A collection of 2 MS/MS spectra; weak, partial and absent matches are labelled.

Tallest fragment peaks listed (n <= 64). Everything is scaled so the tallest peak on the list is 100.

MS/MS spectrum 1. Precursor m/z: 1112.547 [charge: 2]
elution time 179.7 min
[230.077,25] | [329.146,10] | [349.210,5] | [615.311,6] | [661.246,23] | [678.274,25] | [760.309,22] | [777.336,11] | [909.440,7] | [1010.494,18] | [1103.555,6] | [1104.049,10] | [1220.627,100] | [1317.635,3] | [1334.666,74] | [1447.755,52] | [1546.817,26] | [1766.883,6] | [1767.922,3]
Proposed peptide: DNVEGYVINPLTNNNFATTK - firm, 99%
Interpreted peaks: {"b2": 230.077, "b3": 329.146, "y3": 349.210, "b6-NH3": 661.246, "b6": 678.274, "b7-NH3": 760.309, "b7": 777.336, "y8": 909.440, "y9": 1010.494, "prec-H2O++": 1103.555, "prec-NH3++": 1104.049, "y11": 1220.627, "y12-NH3": 1317.635, "y12": 1334.666, "y13": 1447.755, "y14": 1546.817, "y16": 1766.883}

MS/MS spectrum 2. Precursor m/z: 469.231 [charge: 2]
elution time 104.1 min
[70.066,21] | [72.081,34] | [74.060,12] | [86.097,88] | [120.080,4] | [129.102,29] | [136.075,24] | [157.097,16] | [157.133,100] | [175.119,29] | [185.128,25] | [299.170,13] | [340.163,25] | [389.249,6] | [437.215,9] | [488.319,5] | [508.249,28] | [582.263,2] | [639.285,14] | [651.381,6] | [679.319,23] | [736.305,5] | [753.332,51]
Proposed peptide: AINMAFDR - fair, 75%; else ALNMAFDR - speculative, 25%
These differ only by I and L, which have the same mass.
Interpreted peaks for the first candidate: {"imm(L/I)": 86.097, "imm(F)": 120.080, "a2": 157.133, "y1": 175.119, "b2": 185.128, "b3": 299.170, "y3": 437.215, "y4": 508.249, "y5": 639.285, "y6-NH3": 736.305, "y6": 753.332}

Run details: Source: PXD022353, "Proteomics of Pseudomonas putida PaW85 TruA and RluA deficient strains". The sample comes from Pseudomonas putida KT2440. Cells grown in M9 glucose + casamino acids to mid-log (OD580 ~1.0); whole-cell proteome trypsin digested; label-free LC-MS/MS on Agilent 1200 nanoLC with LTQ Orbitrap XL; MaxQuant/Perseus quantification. Proteolysis: trypsin. Which instrument? LTQ Orbitrap XL.